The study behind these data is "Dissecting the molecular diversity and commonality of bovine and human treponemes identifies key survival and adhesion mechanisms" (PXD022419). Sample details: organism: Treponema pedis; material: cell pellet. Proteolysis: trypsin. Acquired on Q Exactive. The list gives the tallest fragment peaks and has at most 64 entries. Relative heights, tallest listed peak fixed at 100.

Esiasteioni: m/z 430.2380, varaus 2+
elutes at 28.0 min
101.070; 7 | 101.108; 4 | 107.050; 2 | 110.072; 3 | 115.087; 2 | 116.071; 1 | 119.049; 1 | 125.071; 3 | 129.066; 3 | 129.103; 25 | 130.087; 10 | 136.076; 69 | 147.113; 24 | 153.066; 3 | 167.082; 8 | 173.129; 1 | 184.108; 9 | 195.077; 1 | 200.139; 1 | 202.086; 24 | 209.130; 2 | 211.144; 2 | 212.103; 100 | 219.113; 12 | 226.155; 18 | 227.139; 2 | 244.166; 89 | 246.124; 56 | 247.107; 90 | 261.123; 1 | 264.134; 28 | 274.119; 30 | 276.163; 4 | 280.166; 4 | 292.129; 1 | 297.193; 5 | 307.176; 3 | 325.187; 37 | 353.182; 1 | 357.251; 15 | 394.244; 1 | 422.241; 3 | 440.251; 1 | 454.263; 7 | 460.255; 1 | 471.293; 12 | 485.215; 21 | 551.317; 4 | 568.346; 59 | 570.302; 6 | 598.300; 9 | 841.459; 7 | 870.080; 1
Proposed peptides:
1. QYPNLPK [near certain]
Formula: C40H62N10O11
Monoisotopic mass: 858.4600 Da
Matched intensity: 71%
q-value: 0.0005
Observed mass: 858.461 Da
Order not shown by the fragments: Q1-Y2
Explained peaks:
212.10 → internal PN
244.17 → y2+
136.08 → Imm-Y
568.35 → y5+
325.19 → internal PNL
274.12 → b2-H2O+
264.13 → a2+
129.10 → y1-H2O+
147.11 → y1+
485.22 → b4-H2O+
226.16 → y2-H2O+
357.25 → y3+
471.29 → y4+
130.09 → y1-NH3+
184.11 → internal PN-CO
598.30 → b5-H2O+
454.26 → y4-NH3+
101.07 → a1+
276.16 → y5-NH3++
551.32 → y5-NH3+
101.11 → Imm-K
422.24 → internal PNLP
227.14 → y2-NH3+
211.14 → internal LP
261.12 → internal YP
292.13 → b2+